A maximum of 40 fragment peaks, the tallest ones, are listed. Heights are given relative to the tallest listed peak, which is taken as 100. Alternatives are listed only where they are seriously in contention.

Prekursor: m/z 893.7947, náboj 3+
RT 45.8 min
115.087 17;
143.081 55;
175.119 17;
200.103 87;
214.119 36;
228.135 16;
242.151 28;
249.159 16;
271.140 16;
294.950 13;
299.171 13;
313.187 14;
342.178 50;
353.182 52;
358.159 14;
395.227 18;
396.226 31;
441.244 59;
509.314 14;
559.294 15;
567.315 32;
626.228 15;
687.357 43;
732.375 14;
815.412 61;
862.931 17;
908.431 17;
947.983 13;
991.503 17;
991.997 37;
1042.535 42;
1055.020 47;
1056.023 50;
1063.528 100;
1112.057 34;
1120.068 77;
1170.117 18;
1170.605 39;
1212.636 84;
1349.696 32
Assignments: 115.09 = a2, 143.08 = b2, 175.12 = y1, 200.10 = int(AQ), 214.12 = b3, 228.14 = int(QV), 242.15 = int(LQ), 271.14 = int(AAQ), 299.17 = int(AQV), 342.18 = b4, 441.24 = b5, 559.29 = y4, 687.36 = y5, 732.38 = y12^2, 815.41 = y6, 862.93 = y14^2, 947.98 = y16^2, 991.50 = y17^2, 992.00 = y17^2 M+1, 1042.54 = y8, 1055.02 = y19-NH3^2, 1063.53 = y19^2, 1120.07 = y20^2, 1212.64 = y10, 1349.70 = y11
What it could be:
* AAAQVLGSSGLFNNHGLQVQQQQQR, confident
Formula: C113H183N39O37
Theoretical neutral mass: 2678.3637 Da
Cleavages seen: 16 of 24

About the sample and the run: Species: Homo sapiens. Cleavage enzyme: trypsin. Frag. method: HCD.